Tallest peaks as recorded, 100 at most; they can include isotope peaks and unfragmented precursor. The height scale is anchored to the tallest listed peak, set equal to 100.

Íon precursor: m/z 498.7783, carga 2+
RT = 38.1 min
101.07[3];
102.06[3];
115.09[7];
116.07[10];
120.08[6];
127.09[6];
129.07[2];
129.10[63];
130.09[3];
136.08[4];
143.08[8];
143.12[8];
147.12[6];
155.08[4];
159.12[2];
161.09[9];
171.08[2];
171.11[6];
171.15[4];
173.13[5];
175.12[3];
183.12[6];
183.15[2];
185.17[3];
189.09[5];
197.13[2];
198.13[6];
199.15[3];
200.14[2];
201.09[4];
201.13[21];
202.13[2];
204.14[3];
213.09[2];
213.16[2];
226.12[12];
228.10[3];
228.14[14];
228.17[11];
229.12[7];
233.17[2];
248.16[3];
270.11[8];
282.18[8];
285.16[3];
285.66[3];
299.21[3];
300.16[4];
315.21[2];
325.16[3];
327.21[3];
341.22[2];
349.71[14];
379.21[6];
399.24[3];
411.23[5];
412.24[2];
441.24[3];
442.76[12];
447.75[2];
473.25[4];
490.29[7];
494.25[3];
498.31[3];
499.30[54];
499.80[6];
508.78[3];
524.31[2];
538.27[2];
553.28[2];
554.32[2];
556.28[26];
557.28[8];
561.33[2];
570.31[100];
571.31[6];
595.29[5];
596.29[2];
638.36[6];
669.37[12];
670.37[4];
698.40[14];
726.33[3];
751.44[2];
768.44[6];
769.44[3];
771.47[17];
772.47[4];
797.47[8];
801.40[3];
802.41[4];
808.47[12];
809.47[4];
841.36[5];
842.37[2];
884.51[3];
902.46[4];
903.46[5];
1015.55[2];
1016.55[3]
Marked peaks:
* 147.12 = y1
* 248.16 = y2
* 411.23 = y3
* 524.31 = y4
* 638.36 = y5
* 751.44 = y6
* 808.47 = y7
* 189.09 = b2
* 473.25 = b5
* 129.10 = y1-H2O
* 130.09 = y1-NH3
* 171.08 = b2-H2O
* 228.10 = b3-H2O
* 161.09 = a2
* 136.08 = imm. Y
* 809.47 = y7 M+1
Candidates:
  STGINLYTK (90%)
Modified residues: none
Elemental formula: C44H73N11O15
Mass error: +13.3 ppm
Matched intensity: 18%
Precursor neutral mass: 995.542 Da

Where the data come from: The sample: material: bacterial cells; medium: meat simulation medium; time: exponential growth phase. The peptides result from digestion with trypsin. Which instrument and fragmentation? Q Exactive HF-X and HCD.